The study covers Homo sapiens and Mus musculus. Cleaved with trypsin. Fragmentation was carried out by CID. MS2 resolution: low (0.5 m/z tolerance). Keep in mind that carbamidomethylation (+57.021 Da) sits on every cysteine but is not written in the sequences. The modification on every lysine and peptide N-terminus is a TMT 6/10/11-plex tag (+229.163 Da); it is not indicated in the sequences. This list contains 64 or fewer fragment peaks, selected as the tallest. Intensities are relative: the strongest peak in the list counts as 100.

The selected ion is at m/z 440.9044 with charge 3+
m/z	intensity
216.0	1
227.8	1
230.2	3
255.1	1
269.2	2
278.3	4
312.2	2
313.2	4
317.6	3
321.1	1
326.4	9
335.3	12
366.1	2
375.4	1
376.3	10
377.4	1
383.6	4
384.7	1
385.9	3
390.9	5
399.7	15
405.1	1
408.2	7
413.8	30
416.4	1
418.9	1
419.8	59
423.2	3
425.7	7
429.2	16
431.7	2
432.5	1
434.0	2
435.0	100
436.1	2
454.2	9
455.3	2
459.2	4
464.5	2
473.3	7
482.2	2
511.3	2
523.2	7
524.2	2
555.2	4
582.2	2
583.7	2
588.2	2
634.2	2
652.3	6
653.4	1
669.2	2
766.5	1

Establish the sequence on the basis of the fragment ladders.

A neutral mass of 1319.691 Da follows from the precursor at m/z 440.9044 with charge 3+.

With water plus a proton (19.018) as the starting point, the y ladder from the C-terminus reads:
y1 376.3: +357.3 = K(+229.16)
y2 523.2: +146.9 = perhaps F, or M(+15.99)
y3 652.3: +129.1 = E
Beyond the last y ion, up to the whole peptide (MH+): 668.4 = a gap of unknown composition

b series read N-terminus first; origin at a proton (1.007):
b2 454.2: +453.2 = a gap, perhaps H + S, after taking off the terminal +229.16
b3 555.2: +101.0 = T
b4 669.2: +114.0 = N
Beyond the last b ion, up to the whole peptide (MH+, less water): 633.5 = a gap of unknown composition

These steps get as far as <453.2>TNE<146.9>K, leaving the gaps open.

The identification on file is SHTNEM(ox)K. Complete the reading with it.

The gap of 453.2 is (tmt)-SH, calculated 453.254.
The gap of 146.9 is M(ox), calculated 147.035.
The peptide's calculated mass is 1319.691 Da.

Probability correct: 99%
Peak labels: 278.3 -> b(3)^2; 326.4 -> b(4)-18^2 or y(3)^2; 335.3 -> b(4)^2; 376.3 -> y(1); 377.4 -> y(1) M+1; 383.6 -> y(4)^2; 399.7 -> b(5)^2; 435.0 -> prec-18^3; 454.2 -> b(2); 455.3 -> b(2) M+1; 473.3 -> b(6)^2; 523.2 -> y(2); 524.2 -> y(2) M+1; 555.2 -> b(3); 652.3 -> y(3); 653.4 -> y(3) M+1; 669.2 -> b(4)